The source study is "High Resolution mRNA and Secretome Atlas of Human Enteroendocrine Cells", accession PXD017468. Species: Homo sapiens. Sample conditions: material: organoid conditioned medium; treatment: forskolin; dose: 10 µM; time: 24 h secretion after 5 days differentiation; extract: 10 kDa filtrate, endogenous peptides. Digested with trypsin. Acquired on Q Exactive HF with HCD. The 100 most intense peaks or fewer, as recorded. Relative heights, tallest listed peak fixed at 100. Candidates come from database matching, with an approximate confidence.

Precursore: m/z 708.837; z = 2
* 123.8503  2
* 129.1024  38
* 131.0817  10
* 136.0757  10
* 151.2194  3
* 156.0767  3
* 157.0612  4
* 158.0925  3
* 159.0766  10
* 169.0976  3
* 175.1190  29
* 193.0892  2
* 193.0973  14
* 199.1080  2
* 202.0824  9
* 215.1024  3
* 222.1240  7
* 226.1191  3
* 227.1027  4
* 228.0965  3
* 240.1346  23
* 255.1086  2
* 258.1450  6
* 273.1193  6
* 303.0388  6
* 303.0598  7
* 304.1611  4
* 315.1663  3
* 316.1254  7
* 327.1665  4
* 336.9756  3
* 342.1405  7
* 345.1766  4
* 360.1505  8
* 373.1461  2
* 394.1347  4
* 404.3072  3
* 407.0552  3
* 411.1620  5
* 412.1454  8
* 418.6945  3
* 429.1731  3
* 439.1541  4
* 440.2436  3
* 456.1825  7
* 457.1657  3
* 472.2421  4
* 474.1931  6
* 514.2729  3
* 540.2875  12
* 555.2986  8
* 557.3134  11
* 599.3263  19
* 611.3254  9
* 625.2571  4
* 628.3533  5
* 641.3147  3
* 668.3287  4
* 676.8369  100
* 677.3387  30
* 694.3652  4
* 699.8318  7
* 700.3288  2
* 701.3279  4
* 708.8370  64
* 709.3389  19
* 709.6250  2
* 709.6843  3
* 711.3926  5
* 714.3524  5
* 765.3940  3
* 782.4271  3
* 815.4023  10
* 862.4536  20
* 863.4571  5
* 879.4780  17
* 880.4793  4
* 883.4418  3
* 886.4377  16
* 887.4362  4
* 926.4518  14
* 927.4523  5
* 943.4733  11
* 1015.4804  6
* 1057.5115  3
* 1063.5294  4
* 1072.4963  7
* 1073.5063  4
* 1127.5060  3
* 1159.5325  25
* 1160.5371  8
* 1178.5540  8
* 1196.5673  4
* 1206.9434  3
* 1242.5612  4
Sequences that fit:
#1 SANSNPAM[Oxidation]APRER (99%)
Elemental formula: C55H93N21O21S | Explained intensity: 54% | Bond coverage: 8 of 12 | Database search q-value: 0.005 | Protein's organism: Homo sapiens | Precursor neutral mass: 1415.659 Da | Order not shown by the fragments: S1-A2, P6-M8, P10-R11
Assigned peaks: 131.0817 a2 | 158.0925 y1-NH3 | 159.0766 b2 | 175.1190 y1 | 255.1086 b3-H2O | 273.1193 b3 | 304.1611 y2 | 316.1254 int(NSN) | 342.1405 b4-H2O | 360.1505 b4 | 440.2436 y8-CH4SO++ | 456.1825 b5-H2O | 457.1657 b5-NH3 | 472.2421 y8++ | 474.1931 b5 | 540.2875 y4-NH3 | 557.3134 y4 | 611.3254 y5-NH3 | 625.2571 b7-NH3 | 628.3533 y5 | 676.8369 prec-CH4SO++ | 677.3387 prec-CH4SO++ 13C | 699.8318 prec-H2O++ | 700.3288 prec-H2O++ 13C | 708.8370 prec++ | 709.3389 prec++ 13C | 711.3926 y6-CH4SO | 782.4271 y7-CH4SO | 879.4780 y8-CH4SO | 880.4793 y8-CH4SO 13C | 926.4518 y8-NH3 | 927.4523 y8-NH3 13C | 943.4733 y8 | 1057.5115 y9 | 1178.5540 b12-CH4SO | 1242.5612 b12